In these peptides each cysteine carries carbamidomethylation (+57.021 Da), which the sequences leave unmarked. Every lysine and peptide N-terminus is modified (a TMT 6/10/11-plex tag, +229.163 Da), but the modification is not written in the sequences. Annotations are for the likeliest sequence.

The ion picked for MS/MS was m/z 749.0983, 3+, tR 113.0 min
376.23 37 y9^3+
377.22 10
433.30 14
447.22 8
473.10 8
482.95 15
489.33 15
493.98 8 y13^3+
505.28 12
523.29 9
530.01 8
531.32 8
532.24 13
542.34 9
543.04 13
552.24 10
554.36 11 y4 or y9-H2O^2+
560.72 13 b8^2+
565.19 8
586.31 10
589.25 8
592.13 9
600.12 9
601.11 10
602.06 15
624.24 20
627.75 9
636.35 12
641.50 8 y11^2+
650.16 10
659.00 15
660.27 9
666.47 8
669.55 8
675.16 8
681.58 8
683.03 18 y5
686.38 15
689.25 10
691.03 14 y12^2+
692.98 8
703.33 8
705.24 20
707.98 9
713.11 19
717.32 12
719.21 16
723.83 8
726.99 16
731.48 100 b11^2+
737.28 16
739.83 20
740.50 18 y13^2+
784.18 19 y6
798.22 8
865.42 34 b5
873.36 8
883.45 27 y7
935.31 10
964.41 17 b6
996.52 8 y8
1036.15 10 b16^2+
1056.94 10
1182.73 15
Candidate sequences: {"FYLLVVVGEIVTEEHLR": "99%"}
Modifications: only the fixed ones
Chemical formula: C103[13C]4H170N23[15N]O28
Monoisotopic mass: 2244.2721 Da
Cleavages seen: 9 of 16
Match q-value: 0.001
Taxon: Homo sapiens
Measured neutral mass: 2244.273 Da

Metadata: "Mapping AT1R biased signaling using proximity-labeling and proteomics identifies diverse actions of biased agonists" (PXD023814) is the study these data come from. The analysed material came from Homo sapiens. Proteins were cut into peptides with trypsin. Fragmentation = CID. Expect fragment mass errors of up to 0.5 m/z.